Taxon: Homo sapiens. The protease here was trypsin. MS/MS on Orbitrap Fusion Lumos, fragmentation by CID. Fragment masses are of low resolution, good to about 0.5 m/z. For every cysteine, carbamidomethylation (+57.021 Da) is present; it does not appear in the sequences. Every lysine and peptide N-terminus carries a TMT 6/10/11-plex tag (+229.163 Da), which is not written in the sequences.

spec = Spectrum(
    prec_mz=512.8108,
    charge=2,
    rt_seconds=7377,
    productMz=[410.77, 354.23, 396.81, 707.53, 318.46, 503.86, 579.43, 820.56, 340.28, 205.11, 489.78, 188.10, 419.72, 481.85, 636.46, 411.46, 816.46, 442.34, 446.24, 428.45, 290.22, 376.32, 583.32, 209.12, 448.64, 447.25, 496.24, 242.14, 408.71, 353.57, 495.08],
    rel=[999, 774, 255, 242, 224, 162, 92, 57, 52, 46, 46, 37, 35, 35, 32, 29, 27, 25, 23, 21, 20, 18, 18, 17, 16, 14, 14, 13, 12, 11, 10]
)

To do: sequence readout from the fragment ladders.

Taking the precursor at m/z 512.8108 with its charge of 2+, we get a neutral mass of 1023.607 Da.

b ions read from the N-terminal end; the starting point is a proton (1.007):
b2 442.34: +441.33 = a gap (could be D + P, or L/I + V, after taking off the terminal +229.16, in either order)
b3 579.43: +137.09 = H
b4 636.46: +57.03 = G
b5 707.53: +71.07 = A
b6 820.56: +113.03 = L/I
MH+ minus water minus the last b ion: 186.04 = W

Result: <gap 441.33>HGALW, incomplete where a mass is shown. Mass does not tell L from I, so L stands for either.

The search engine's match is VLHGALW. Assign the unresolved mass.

441.33 Da is (tmt)-VL, whose residues add up to 441.315.
The whole peptide comes to 1023.607 Da, against 1023.607 measured.

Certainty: high
Explained peaks: {"188.10": "y1-NH3", "205.11": "y1", "354.23": "b5++", "410.77": "b6++", "442.34": "b2", "446.24": "y4", "503.86": "prec-H2O++", "579.43": "b3", "636.46": "b4", "707.53": "b5", "820.56": "b6"}